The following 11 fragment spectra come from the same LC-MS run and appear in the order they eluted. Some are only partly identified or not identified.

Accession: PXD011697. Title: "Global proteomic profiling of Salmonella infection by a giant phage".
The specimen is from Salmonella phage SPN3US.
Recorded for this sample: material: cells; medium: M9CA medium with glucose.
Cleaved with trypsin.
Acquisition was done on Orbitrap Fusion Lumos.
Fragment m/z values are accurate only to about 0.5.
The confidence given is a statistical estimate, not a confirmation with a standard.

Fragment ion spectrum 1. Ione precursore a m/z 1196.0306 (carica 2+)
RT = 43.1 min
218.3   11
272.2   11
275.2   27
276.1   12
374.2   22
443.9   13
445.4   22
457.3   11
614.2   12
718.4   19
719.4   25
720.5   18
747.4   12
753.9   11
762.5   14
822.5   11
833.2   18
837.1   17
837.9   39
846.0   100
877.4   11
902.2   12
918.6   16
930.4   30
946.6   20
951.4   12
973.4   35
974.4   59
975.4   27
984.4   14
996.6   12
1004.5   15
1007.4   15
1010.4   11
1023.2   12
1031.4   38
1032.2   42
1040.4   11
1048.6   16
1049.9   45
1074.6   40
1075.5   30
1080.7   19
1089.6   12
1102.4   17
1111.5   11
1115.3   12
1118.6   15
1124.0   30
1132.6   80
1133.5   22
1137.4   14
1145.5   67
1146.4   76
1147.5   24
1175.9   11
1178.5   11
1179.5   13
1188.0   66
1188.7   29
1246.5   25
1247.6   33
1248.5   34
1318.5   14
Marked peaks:
y2 +AK	218.3
y3 +G	275.2
y4 +V	374.2
y5 +A	445.4
y7 +SW	718.4
y9 +AE	918.6
y10 +R	1074.6
y19^2	1031.4
b8	973.4
b10 +GN[Deamidated]	1145.5
parent-NH3^2	1188.0
y10 isotope	1075.5
Peptide matches:
1. TNDQQDRDGN[Deamidated]GDRAESWAVGAK [low, 40%]
2. TNDQQDRDGNGDR[Deamidated]AESWAVGAK [very low, 15%]
3. TN[Deamidated]DQQDRDGNGDRAESWAVGAK [very low, 10%]
4. TNDQQ[Deamidated]DRDGNGDRAESWAVGAK [very low, 10%]
5. another sequence or form [very low, 25%]

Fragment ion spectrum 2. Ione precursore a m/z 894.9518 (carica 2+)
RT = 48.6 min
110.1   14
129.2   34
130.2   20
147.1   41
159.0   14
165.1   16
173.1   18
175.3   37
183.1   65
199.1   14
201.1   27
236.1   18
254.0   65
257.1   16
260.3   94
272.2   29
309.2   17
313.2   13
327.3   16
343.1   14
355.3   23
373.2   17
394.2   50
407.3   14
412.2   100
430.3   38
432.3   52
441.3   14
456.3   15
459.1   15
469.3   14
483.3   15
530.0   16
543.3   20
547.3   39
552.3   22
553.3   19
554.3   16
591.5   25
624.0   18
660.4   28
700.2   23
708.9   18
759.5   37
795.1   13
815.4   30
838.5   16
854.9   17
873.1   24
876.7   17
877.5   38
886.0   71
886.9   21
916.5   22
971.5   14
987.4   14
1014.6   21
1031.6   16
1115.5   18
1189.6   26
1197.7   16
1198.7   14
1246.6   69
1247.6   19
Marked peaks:
y1 +K	147.1
y2 +L	260.3
y4 +GD	432.3
y5 +D	547.3
y6 +I	660.4
y8 +QK	916.5
y9 +D	1031.6
y11 +GT	1189.6
y12 +G	1246.6
y12^2	624.0
y14^2 +GL	708.9
y15^2 +T	759.5
y16^2 +A	795.1
y17^2 +S	838.5
b2 +[Acetyl]-AS	201.1
b3 +A	272.2
b4 +T	373.2
b5 +G	430.3
b6 +L	543.3
y1-H2O	129.2
b2-H2O	183.1
b4-H2O	355.3
b5-H2O	412.2
a2	173.1
parent-H2O^2	886.0
y12 isotope	1247.6
Peptide matches:
1. [Acetyl]-ASATGLGGTDQKIDGDLK [high, 90%]
Formula: C74H125N21O30 | Mass error: -0.6 ppm | Backbone bonds with an ion: 14 of 17

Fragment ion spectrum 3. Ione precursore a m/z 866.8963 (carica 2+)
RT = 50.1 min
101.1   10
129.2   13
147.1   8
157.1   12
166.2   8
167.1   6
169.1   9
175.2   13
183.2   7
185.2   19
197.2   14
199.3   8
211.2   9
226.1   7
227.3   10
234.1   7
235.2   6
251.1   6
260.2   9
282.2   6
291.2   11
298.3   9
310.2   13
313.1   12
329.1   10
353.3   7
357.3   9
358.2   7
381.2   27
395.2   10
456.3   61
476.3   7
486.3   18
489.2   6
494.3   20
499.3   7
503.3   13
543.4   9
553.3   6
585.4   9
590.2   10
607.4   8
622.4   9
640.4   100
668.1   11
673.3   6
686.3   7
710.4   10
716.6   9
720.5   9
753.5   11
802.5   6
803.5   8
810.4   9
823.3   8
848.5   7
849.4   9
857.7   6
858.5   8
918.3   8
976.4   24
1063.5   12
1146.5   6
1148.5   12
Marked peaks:
y1 +K	147.1
y2 +S	234.1
y3 +G	291.2
y5 +PD	503.3
y6 +S	590.2
y9 +PAW[Dioxidation]	976.4
y10 +S	1063.5
y15^2	823.3
b2 +SP	185.2
b3 +Q	313.1
y1-H2O	129.2
y5-NH3	486.3
a2	157.1
Peptide matches:
1. SPQPLM[Oxidation]SPAW[Dioxidation]SPDGSK [high, 85%]
2. another sequence or form [very low, 15%]
Formula: C74H113N19O27S | Mass error: +0.4 ppm | Backbone bonds with an ion: 10 of 15

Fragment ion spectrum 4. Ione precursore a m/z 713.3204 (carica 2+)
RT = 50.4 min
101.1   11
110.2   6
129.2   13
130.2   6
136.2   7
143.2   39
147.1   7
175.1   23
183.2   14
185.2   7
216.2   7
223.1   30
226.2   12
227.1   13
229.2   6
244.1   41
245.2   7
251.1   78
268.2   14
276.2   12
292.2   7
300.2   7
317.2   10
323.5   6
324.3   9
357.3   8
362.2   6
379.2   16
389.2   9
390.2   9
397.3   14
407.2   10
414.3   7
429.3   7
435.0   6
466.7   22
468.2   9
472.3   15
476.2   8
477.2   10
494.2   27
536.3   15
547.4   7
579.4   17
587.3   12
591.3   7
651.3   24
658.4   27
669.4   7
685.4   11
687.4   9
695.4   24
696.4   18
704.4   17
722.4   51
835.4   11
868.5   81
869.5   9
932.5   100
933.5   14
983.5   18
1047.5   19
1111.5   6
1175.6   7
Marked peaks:
y1 +R	175.1
y2 +T	276.2
y3 +L	389.2
y4 +M[Oxidation]	536.3
y5 +D	651.3
y6 +A	722.4
y7 +I	835.4
y8 +P	932.5
y8^2	466.7
y9 +D	1047.5
y10 +Q	1175.6
b2 +SM[Dioxidation]	251.1
b3 +Q	379.2
b4 +D	494.2
b5 +P	591.3
b3-NH3	362.2
b4-H2O	476.2
b4-NH3	477.2
b6-NH3	687.4
a2	223.1
y8 isotope	933.5
Peptide matches:
1. SM[Dioxidation]QDPIADM[Oxidation]LTR [high, 85%]
2. another sequence or form [very low, 15%]
Formula: C56H96N16O23S2 | Mass error: -0.9 ppm | Backbone bonds with an ion: 10 of 11

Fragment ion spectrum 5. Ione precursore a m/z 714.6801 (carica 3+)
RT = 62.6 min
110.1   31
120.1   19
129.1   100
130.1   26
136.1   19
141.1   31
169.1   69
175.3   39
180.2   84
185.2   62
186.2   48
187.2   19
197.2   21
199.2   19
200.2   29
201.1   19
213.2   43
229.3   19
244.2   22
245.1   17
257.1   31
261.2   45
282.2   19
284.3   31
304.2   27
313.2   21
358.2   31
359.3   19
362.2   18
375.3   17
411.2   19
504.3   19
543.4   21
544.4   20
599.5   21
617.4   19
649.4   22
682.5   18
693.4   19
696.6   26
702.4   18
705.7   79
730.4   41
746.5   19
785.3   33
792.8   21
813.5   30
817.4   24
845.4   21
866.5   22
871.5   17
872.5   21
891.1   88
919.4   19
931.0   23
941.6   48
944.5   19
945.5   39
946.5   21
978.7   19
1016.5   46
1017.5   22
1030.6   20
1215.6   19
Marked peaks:
y1 +R	175.3
y7	845.4
y13^2	792.8
y15^2 +PV	891.1
y16^2 +T	941.6
b2 +LM[Oxidation]	261.2
b3 +T	362.2
b11^2	649.4
a7	702.4
y6 or b7	730.4
H immonium	110.1
Peptide matches:
1. LM[Oxidation]TPVDGHVW[Dioxidation]LDGEQIQR [very low, 35%]
2. another sequence or form [moderate, 65%]

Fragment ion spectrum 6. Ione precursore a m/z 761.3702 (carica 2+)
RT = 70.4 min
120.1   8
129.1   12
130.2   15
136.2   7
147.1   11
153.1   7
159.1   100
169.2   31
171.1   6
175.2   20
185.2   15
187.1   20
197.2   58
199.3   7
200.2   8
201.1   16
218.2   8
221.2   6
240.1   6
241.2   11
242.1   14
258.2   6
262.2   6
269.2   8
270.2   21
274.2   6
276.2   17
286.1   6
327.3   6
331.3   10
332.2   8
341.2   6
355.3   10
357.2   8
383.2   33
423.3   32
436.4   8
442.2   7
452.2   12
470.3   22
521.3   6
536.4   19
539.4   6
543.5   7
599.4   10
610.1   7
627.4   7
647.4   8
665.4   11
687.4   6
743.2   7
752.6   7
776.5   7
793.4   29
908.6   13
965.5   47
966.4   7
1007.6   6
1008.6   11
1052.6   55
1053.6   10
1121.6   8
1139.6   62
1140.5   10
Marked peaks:
y1 +R	175.2
y2 +T	276.2
y3 +F	423.3
y4 +I	536.4
y5 +E	665.4
y6 +Q	793.4
y7 +D	908.6
y8 +G	965.5
y9 +S	1052.6
y10 +S	1139.6
b2 +[Delta:H(2)C(2)]-LG	197.2
b3 +W	383.2
b4 +S	470.3
y2-H2O	258.2
y5-H2O	647.4
y6-NH3	776.5
y10-H2O	1121.6
b4-H2O	452.2
b5-H2O	539.4
a2	169.2
a3	355.3
a4	442.2
parent-H2O^2	752.6
F immonium	120.1
W immonium	159.1
y8 isotope	966.4
y9 isotope	1053.6
y10 isotope	1140.5
Peptide matches:
1. [Delta:H(2)C(2)]-LGWSSGDQEIFTR [high, 85%]
2. another sequence or form [very low, 15%]
Mass error: -0.1 ppm | Backbone bonds with an ion: 11 of 12

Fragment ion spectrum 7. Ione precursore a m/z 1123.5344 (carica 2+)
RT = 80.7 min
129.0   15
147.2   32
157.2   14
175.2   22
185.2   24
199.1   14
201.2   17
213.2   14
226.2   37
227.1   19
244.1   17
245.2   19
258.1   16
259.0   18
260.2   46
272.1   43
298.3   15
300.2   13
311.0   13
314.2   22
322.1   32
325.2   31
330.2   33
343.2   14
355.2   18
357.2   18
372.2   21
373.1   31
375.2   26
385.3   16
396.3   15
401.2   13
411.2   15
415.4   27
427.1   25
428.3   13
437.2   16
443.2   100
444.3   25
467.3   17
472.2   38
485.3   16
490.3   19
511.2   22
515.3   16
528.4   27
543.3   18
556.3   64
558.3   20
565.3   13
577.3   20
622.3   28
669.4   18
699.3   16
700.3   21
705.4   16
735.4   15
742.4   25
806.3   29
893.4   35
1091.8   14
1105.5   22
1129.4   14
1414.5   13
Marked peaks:
y1 +R	175.2
y2 +M[Oxidation]	322.1
y3 +N[Deamidated]	437.2
y4 +Q	565.3
y5 +G	622.3
y6 +L	735.4
y7 +A	806.3
y10 +GEL	1105.5
b3 +GDV	272.1
b4 +L	385.3
y1-H2O	157.2
a3	244.1
a4	357.2
a6	543.3
Peptide matches:
1. GDVLADGPSTDLGELALGQN[Deamidated]M[Oxidation]R [high, 85%]
2. another sequence or form [very low, 15%]
Formula: C92H152N26O37S | Mass error: +0.4 ppm | Backbone bonds with an ion: 10 of 21

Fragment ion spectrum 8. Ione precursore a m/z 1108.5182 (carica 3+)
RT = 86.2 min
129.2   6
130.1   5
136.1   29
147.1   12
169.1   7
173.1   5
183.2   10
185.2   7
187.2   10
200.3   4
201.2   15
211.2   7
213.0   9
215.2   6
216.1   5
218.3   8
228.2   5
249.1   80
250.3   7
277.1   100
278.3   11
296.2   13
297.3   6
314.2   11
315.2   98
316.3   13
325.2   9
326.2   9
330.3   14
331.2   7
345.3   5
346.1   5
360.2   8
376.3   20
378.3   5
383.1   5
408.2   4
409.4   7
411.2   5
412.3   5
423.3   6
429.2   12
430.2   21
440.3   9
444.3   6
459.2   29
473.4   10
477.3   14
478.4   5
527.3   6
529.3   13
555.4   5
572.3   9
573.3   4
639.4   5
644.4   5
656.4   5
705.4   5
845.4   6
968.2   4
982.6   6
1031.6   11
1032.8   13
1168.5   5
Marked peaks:
y1 +K	147.1
y2 +A	218.3
y3 +P	315.2
y4 +D	430.2
y5 +V	529.3
y6 +D	644.4
y8 +SN	845.4
y8^2	423.3
y10 +GE	1031.6
y11 +H	1168.5
y17^2	982.6
y18^2 +T	1032.8
b2 +YL	277.1
b3 +V	376.3
b4 +T	477.3
b6 +ID	705.4
y1-H2O	129.2
y4-H2O	412.3
b4-H2O	459.2
b5-H2O	572.3
a2	249.1
Y immonium	136.1
b4 isotope	478.4
b5-H2O isotope	573.3
Peptide matches:
1. YLVTIDPLNTETSTFW[Dioxidation]QNHGESNDVDPAK [moderate, 80%]
2. another sequence or form [very low, 20%]

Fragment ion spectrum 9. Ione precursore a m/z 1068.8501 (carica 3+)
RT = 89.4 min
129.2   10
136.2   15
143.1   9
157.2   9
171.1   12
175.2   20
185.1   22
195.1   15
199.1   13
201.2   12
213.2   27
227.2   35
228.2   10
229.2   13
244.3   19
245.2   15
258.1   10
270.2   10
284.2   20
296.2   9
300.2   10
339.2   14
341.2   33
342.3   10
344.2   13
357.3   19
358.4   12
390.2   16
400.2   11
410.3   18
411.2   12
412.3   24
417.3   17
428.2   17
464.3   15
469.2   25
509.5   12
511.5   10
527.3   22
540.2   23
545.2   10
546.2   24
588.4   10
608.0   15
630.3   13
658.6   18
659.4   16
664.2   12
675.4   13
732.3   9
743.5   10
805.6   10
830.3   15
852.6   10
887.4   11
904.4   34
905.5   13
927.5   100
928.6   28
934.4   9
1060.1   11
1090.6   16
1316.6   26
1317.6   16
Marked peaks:
y1 +R	175.2
y3 +LE	417.3
y4 +E	546.2
y7 +GNL	830.3
y8 +P	927.5
y8^2	464.3
y9 +Y	1090.6
y11 +PE	1316.6
b2 +[Acetyl]-VA	213.2
b3 +A	284.2
b4 +G	341.2
b5 +A	412.3
b6 +G	469.2
b7 +A	540.2
b10 +SNY	904.4
y3-NH3	400.2
b2-H2O	195.1
b10-NH3	887.4
a2	185.1
Y immonium	136.2
b10 isotope	905.5
y8 isotope	928.6
y11 isotope	1317.6
Peptide matches:
1. [Acetyl]-VAAGAGASNYINTIAVEDEPEYPGNLELER [high, 90%]
Formula: C139H214N36O51 | Mass error: +0.8 ppm | Backbone bonds with an ion: 14 of 29

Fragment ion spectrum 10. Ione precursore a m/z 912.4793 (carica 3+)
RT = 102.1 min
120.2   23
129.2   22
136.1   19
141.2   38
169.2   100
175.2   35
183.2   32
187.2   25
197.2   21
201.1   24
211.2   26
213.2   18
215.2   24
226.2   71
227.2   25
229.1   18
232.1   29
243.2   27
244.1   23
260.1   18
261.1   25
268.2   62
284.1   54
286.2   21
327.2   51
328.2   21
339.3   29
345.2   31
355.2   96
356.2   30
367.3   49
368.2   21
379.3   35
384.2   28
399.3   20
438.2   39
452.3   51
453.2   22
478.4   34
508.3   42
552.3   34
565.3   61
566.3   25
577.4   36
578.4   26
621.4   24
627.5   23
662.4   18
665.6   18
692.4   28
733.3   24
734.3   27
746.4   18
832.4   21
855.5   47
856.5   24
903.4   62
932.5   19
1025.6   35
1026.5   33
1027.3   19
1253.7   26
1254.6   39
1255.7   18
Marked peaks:
y1 +R	175.2
y2 +G	232.1
y3 +I	345.2
y4 +Y	508.3
y5 +L	621.4
y6 +A	692.4
y7 +Y	855.5
y9 +GL	1025.6
y11 +PM	1253.7
y17^2	903.4
b2 +[Delta:H(2)C(2)]-AA	169.2
b3 +G	226.2
b4 +E	355.2
b5 +P	452.3
b6 +L	565.3
b7 +P	662.4
b9 +AV	832.4
y2-NH3	215.2
y3-H2O	327.2
a2	141.2
b14^2 or y11^2	627.5
Y immonium	136.1
b4 isotope	356.2
b6 isotope	566.3
y7 isotope	856.5
Peptide matches:
1. [Delta:H(2)C(2)]-AAGEPLPAVVPAGPDNPMGLYALYIGR [high, 90%]
Mass error: +0.3 ppm | Backbone bonds with an ion: 17 of 26

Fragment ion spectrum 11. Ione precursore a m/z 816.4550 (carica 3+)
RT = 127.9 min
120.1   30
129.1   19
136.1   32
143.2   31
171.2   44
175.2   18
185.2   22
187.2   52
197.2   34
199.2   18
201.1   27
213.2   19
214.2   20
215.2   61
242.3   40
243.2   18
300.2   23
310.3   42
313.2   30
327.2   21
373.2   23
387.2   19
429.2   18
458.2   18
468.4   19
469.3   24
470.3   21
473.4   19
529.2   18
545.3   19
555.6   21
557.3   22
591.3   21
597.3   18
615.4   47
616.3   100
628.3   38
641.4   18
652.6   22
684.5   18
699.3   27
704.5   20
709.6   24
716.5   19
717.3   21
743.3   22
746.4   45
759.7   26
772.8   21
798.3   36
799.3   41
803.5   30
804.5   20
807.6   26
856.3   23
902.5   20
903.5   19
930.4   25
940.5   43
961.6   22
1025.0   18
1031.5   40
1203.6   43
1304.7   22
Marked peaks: nothing assigned
Peptide matches: no peptide assigned